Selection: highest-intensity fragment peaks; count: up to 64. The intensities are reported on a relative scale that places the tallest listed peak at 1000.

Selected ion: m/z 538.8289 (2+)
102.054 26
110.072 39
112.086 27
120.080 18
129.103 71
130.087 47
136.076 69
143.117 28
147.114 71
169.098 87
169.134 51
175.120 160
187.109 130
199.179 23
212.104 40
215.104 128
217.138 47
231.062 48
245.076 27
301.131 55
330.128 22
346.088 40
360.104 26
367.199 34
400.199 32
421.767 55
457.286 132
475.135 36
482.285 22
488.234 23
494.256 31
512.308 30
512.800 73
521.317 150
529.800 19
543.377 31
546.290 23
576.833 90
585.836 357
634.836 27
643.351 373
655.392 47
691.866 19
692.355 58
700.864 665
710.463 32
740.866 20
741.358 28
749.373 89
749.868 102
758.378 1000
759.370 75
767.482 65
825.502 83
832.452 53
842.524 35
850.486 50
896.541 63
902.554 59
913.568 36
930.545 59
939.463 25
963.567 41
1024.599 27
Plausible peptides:
  ILDRLVGYK	90%
Mods: none | Chemical formula: C50H85N13O13 | Precursor error: +4.0 ppm | Explained intensity: 12% | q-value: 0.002 | Residues the ladder does not order: D3-V6
Fragment annotation: y1 at 147.114, y3 at 367.199, y7 at 850.486, y8 at 963.567, y8(2+) at 482.285, b6 at 710.463, b7 at 767.482, b8 at 930.545, y1-H2O at 129.103, y1-NH3 at 130.087, a2 at 199.179, a8 at 902.554, immonium R-NH3 at 112.086, immonium Y at 136.076

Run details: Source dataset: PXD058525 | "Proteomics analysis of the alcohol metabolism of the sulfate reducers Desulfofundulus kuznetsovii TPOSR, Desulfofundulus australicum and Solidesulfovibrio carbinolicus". Sample conditions: material: cells; genotype: wild type; treatment: electron donor: ethanol; dose: 20 mM; medium: sulfate basal medium with cobalt and vitamin B12; time: mid-exponential phase. Proteins were digested with trypsin. Fragmentation: HCD; instrument: Orbitrap Exploris 480.